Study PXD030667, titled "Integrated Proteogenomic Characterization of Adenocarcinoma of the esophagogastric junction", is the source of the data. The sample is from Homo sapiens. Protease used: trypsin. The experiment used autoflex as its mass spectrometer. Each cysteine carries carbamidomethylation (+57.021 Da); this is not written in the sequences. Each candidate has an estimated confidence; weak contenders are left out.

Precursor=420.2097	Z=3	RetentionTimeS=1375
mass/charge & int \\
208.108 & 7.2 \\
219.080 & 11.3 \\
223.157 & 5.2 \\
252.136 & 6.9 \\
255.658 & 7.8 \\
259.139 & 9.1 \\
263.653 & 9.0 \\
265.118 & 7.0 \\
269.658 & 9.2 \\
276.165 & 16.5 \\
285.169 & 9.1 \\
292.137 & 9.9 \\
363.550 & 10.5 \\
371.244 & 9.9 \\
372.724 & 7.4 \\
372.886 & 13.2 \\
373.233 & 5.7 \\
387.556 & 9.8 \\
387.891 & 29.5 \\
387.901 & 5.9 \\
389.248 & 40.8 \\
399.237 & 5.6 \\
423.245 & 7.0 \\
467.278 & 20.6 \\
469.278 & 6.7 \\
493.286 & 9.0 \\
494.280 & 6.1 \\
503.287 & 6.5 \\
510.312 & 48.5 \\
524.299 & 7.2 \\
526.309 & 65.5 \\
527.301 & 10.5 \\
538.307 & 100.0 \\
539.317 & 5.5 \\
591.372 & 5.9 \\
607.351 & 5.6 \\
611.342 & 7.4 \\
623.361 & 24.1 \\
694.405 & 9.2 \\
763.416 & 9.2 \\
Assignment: RQLS[Phospho]APHITR (probable, 90%)
Mods: phosphorylation on S4; Molecular formula: C50H88N19O17P; Calculated mass: 1257.6343 Da; Error: -21.5 ppm; Share of listed intensity explained: 57%; Bonds covered: 6 of 9; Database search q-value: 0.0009; Protein's organism: Homo sapiens; Neutral mass: 1257.607 Da; Residues the ladder does not order: R1-Q2, L3-S4, T9-R10
Ions assigned:
m/z 259.139: y2-NH3
m/z 263.653: y4++
m/z 269.658: b5-H3PO4++
m/z 276.165: y2
m/z 285.169: b2
m/z 371.244: y3-H2O
m/z 387.556: precursor-H3PO4+++
m/z 389.248: y3
m/z 467.278: b4-H3PO4
m/z 526.309: y4
m/z 538.307: b5-H3PO4
m/z 623.361: y5
m/z 694.405: y6
m/z 763.416: y7-H3PO4